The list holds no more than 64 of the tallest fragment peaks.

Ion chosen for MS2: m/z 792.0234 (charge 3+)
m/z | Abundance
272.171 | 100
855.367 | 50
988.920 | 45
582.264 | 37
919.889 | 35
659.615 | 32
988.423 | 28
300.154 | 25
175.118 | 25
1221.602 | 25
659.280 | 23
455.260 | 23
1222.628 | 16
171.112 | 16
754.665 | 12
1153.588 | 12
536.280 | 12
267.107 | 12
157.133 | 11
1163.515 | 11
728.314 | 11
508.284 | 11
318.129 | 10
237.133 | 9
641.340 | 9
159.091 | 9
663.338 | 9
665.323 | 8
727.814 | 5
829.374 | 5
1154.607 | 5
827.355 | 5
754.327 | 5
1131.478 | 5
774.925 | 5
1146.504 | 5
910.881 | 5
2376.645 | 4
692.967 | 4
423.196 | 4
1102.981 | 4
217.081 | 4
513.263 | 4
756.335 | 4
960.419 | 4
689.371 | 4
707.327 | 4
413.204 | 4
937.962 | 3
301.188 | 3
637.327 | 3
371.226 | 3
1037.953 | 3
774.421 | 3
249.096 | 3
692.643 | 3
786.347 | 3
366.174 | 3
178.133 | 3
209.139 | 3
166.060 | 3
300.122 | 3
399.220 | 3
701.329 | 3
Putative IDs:
- LGEVHEGAATMDWMEQERER | 90%
Theoretical neutral mass: 2373.0478 Da
Mass error: +0.2 ppm
Share of listed intensity explained: 48%
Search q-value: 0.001
Residues whose order the peaks leave open: G7-D12, W13-E19
Labelled peaks:
- 159.091: immonium W
- 171.112: b2
- 175.118: y1
- 300.154: b3
- 366.174: internal EVH
- 371.226: a4
- 399.220: b4
- 423.196: internal GEVH
- 508.284: a5
- 536.280: b5
- 582.264: y8²⁺
- 637.327: a6
- 665.323: b6
- 754.327: y19³⁺
- 754.665: y19³⁺ iso1
- 786.347: parent-NH3³⁺
- 829.374: y6-NH3
- 855.367: y14²⁺
- 910.881: y15-H2O²⁺
- 919.889: y15²⁺
- 960.419: y7-NH3
- 988.423: y16²⁺
- 988.920: y16²⁺ iso1
- 1037.953: y17²⁺
- 1146.504: y8-NH3
- 1163.515: y8

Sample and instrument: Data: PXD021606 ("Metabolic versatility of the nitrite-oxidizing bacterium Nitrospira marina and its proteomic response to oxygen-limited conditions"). Sample source (organism): Nitrospira marina Nb-295. Experimental condition: strain: Nb-295; material: cells. Cleavage enzyme: trypsin. MS instrument: Q Exactive.